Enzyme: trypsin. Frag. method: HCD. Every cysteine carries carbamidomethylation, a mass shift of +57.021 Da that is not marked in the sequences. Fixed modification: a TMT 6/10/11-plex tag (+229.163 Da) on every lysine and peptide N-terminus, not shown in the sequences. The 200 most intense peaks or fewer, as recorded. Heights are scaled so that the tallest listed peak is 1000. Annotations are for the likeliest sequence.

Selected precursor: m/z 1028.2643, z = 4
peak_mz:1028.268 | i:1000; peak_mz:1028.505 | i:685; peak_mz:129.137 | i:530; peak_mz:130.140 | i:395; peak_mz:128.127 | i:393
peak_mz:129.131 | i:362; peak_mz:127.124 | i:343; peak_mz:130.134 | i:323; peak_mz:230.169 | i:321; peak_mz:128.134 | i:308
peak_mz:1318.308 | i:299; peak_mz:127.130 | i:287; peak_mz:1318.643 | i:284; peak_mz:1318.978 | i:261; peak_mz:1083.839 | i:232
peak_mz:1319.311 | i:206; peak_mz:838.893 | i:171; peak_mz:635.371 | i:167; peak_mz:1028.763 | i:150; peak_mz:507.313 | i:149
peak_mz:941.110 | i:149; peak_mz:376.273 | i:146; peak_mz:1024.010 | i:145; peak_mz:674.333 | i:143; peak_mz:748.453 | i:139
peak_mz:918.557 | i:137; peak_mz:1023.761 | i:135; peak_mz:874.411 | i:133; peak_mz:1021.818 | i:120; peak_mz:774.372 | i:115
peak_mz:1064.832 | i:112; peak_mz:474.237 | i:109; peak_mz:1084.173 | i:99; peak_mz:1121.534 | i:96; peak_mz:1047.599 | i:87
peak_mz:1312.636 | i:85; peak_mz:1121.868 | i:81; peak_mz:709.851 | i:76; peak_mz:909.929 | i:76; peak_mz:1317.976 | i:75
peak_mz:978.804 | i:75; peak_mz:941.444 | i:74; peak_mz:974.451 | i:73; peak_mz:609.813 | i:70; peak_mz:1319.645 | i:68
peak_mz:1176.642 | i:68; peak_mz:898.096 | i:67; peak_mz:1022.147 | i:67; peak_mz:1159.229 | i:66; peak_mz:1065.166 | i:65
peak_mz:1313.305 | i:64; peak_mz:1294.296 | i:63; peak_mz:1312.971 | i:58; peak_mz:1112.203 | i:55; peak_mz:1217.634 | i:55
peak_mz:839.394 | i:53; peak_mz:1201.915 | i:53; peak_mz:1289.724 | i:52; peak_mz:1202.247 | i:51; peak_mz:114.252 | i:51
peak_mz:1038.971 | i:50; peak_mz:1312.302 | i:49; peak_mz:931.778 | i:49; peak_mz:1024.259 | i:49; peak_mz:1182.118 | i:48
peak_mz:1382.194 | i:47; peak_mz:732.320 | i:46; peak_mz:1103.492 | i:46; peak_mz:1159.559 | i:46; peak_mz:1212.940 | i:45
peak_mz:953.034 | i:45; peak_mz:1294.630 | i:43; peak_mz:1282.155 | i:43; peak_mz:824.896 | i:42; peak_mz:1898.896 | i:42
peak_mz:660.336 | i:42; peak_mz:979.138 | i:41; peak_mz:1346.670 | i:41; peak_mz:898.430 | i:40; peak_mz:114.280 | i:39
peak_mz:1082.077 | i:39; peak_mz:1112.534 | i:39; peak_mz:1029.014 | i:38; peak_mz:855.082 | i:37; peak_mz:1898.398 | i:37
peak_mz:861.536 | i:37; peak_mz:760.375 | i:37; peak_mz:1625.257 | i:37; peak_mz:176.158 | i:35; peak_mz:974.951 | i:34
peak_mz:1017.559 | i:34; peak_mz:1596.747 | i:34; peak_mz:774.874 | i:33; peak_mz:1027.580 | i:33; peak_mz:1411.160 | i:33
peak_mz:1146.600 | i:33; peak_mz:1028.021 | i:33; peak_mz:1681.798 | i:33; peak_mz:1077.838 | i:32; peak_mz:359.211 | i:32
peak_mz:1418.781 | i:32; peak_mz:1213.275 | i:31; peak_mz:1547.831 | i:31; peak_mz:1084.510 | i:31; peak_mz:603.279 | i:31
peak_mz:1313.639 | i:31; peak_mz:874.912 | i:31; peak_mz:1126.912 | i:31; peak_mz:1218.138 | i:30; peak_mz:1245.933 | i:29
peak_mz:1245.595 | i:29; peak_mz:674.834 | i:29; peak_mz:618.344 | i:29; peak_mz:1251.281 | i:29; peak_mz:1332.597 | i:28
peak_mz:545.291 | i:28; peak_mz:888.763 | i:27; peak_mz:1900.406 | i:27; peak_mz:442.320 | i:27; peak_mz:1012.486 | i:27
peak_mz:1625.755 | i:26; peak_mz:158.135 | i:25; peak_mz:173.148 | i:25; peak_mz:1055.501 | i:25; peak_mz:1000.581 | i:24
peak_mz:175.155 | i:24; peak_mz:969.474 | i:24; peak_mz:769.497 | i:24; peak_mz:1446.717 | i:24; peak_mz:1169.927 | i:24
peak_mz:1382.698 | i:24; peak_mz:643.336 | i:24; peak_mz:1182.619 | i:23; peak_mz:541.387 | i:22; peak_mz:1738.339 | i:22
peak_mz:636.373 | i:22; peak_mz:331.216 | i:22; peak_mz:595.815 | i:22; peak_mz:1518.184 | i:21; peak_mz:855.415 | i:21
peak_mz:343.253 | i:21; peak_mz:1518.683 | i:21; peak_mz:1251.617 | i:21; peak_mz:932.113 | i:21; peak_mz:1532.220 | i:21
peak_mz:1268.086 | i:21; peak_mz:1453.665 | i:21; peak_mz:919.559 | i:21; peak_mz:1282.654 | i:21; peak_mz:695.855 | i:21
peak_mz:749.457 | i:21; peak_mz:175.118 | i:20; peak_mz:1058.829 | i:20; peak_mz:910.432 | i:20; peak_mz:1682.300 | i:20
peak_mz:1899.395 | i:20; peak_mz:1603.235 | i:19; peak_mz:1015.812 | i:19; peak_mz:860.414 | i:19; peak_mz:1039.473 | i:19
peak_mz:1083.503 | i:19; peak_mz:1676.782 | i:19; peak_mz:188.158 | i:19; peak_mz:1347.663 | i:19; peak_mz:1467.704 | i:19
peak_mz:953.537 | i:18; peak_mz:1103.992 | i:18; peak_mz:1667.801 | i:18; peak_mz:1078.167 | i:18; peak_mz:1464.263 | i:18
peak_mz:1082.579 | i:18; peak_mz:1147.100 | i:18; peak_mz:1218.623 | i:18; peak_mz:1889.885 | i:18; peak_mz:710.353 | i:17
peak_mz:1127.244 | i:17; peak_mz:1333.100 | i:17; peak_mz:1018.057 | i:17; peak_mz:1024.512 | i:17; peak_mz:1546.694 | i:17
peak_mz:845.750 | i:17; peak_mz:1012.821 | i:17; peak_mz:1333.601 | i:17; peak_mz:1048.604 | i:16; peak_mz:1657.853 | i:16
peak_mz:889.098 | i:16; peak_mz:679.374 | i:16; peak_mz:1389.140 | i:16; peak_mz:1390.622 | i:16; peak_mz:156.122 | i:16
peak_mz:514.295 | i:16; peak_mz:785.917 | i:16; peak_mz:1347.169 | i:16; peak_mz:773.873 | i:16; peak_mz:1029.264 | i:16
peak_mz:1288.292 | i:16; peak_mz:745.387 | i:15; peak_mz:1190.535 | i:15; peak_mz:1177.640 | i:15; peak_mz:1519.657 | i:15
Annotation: y1 +K (376.273); y2 +M (507.313); y3 +Q (635.371); y4 +L (748.453); y5 +L (861.536); y6 +G (918.557); y7 +E (1047.599); y8 +E (1176.642); y9 +L (1289.724); y12++ +KEE (953.034); y13++ +E (1017.559); y14++ +E (1082.077); y15++ +E (1146.600); y16++ +A (1182.118); y17++ +A (1217.634); y18++ +E (1282.155); y19++ +E (1346.670); y20++ +A (1382.194); y21++ +E (1446.717); y23+++ +KE (1126.912); y24+++ +E (1169.927); y25+++ +E (1212.940); y26+++ +D (1251.281); b1 +E (359.211); b2 +D (474.237); b3 +E (603.279); b4 +E (732.320); b5++ +K (545.291); b6++ +E (609.813); b7++ +E (674.333); b8++ +A (709.851); b9++ +E (774.372); b10 +E (1676.782); b10++ (838.893); b11++ +A (874.411); b12++ +A (909.929); b13++ +E (974.451); b14++ +E (1038.971); b15++ +E (1103.492); b16+++ +K (855.082); b17+++ +E (898.096); b18++ +E (1411.160); b18+++ (941.110); b19++ +L (1467.704); b19+++ (978.804); b20++ +E (1532.220); b20+++ (1021.818); b21++ +E (1596.747); b21+++ (1064.832); b22++ +G (1625.257); b22+++ (1083.839); b23++ +L (1681.798); b23+++ (1121.534); b24++ +L (1738.339); b24+++ (1159.229); b25+++ +Q (1201.915); b26+++ +M (1245.595); y3-NH3 (618.344); a1 (331.216); precursor-H2O++++ (1023.761); precursor-NH3++++ (1024.010); precursor++++ (1028.268); internal-EEKE (745.387); tag ion (230.169); reporter (127.124); reporter (127.130); reporter (128.127); reporter (128.134); reporter (129.131); reporter (129.137); reporter (130.134); reporter (130.140); y3 13C (636.373); b7++ 13C (674.834); b8++ 13C (710.353); y4 13C (749.457); b9++ 13C (774.874); b10++ 13C (839.394); b16+++ 13C (855.415); b11++ 13C (874.912); b17+++ 13C (898.430); b12++ 13C (910.432); y6 13C (919.559); b18+++ 13C (941.444); y12++ 13C (953.537); b13++ 13C (974.951); b19+++ 13C (979.138); y13++ 13C (1018.057); b20+++ 13C (1022.147); precursor-NH3++++ 13C (1024.259); precursor-NH3++++ 13C2 (1024.512); b14++ 13C (1039.473); y7 13C (1048.604); b21+++ 13C (1065.166); y14++ 13C (1082.579); b22+++ 13C (1084.173); b22+++ 13C2 (1084.510); b15++ 13C (1103.992); b23+++ 13C (1121.868); y23+++ 13C (1127.244); y15++ 13C (1147.100); b24+++ 13C (1159.559); y8 13C (1177.640); y16++ 13C (1182.619); b25+++ 13C (1202.247); y25+++ 13C (1213.275); y17++ 13C (1218.138); b26+++ 13C (1245.933); y26+++ 13C (1251.617); y18++ 13C (1282.654); y19++ 13C (1347.169); y19++ 13C2 (1347.663); y20++ 13C (1382.698); b22++ 13C (1625.755); b23++ 13C (1682.300)
Peptide matches:
1. EDEEKEEAEEAAEEEKEELEEGLLQMK [very strong]
Mods: only the fixed ones
Elemental formula: C163[13C]16H289N35[15N]4O67S
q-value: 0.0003
Measured neutral mass: 4109.028 Da
Residues the ladder does not order: none